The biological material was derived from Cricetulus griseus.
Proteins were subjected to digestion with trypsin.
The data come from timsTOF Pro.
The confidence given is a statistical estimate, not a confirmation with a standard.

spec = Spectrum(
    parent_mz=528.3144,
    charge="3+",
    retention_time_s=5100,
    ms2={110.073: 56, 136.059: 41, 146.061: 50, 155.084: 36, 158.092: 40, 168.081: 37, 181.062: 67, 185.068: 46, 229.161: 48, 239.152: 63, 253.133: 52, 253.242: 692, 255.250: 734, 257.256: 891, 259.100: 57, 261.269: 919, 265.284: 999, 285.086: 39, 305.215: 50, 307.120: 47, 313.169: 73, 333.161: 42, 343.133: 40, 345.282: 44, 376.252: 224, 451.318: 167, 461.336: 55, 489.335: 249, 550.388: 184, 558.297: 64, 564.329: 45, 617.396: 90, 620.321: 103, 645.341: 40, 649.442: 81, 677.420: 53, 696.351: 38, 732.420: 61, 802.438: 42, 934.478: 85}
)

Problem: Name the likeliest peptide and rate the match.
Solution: (+304.21)-ALQDSDVVK(+304.21)
Estimated probability: 99%

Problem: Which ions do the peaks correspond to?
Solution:
- b(2), 489.335
- b(1), 376.252
- y(2), 550.388
- y(1), 451.318
- b(3), 617.396
- b(6), 934.478
- b(4), 732.420
- a(2), 461.336
- tag ion, 305.215

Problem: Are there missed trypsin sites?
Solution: None.